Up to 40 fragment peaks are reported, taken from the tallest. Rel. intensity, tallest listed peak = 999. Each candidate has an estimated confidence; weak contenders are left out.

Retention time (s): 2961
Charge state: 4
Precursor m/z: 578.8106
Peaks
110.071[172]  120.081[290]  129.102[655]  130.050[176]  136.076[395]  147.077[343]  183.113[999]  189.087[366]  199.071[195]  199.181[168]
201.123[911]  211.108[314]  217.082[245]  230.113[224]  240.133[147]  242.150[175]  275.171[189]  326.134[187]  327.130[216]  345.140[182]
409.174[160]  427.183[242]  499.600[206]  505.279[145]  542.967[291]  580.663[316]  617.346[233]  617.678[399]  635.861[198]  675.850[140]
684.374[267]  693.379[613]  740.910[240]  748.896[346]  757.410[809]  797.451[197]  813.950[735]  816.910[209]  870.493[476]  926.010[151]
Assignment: EVDTQLLQDAARKEALQQKQ (prob. 0.90)
Calculated monoisotopic mass: 2311.2132 Da
Precursor error: +0.0 ppm
Intensity explained: 64%
Backbone bonds with an ion: 7 of 19
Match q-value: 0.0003
Species: Homo sapiens
Precursor neutral mass: 2311.213 Da
Order not shown by the fragments: E1-Q5, A10-Q18
Peak assignments: 130.050 y1-NH3 | 147.077 y1 | 189.087 int DT-CO | 199.071 int DT-H2O | 201.123 a2 | 211.108 b2-H2O | 217.082 int DT | 230.113 int TQ | 242.150 int QL | 275.171 y2 | 326.134 b3-H2O | 327.130 int DTQ-H2O | 345.140 int DTQ | 427.183 b4-H2O | 505.279 y13^3+ | 542.967 y14^3+ | 580.663 y15^3+ | 635.861 y11^2+ | 684.374 y12-H2O^2+ | 693.379 y12^2+ | 748.896 y13-NH3^2+ | 757.410 y13^2+ | 813.950 y14^2+ | 870.493 y15^2+ | 926.010 y16-NH3^2+

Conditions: Organisms in this study: Escherichia coli and Homo sapiens. Sample details: strain: A549; material: cells. The peptides went into the measurement without being digested by a protease. The measurements used Orbitrap Exploris 480 as the mass spectrometer and HCD for fragmentation.